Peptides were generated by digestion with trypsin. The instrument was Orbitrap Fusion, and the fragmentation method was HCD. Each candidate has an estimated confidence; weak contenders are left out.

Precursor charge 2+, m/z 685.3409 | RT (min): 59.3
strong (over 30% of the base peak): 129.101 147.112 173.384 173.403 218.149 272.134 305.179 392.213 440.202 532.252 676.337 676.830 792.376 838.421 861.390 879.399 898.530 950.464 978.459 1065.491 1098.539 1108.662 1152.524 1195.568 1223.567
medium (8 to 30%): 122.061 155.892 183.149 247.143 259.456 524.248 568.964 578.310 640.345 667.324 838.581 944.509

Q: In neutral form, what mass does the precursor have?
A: In daltons, 1368.667, from (m/z − 1.00728) × 2.

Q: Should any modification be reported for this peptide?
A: Negative.

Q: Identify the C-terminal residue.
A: Lysine, K.

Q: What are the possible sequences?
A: RDPYPYSVSSAK
Confidence in the match: 0.99

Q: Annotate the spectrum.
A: 272.13 (b2), 1098.54 (y10), 532.25 (b4), 1223.57 (b11), 676.83 (prec-NH3++), 838.42 (y8), 676.34 (prec-H2O++), 879.40 (b7), 147.11 (y1), 1152.52 (b10), 978.46 (b8), 1195.57 (y11-H2O), 950.46 (a8), 392.21 (y4), 1065.49 (b9), 440.20 (b7++), 792.38 (b6), 305.18 (y3), 861.39 (b7-H2O), 129.10 (y1-H2O), 218.15 (y2), 578.31 (y6), 524.25 (b9-H2O++)

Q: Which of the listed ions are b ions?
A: b2, b4, b6, b7, b8, b9, b10 and b11.

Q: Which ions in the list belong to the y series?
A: y1, y2, y3, y4, y6, y8 and y10.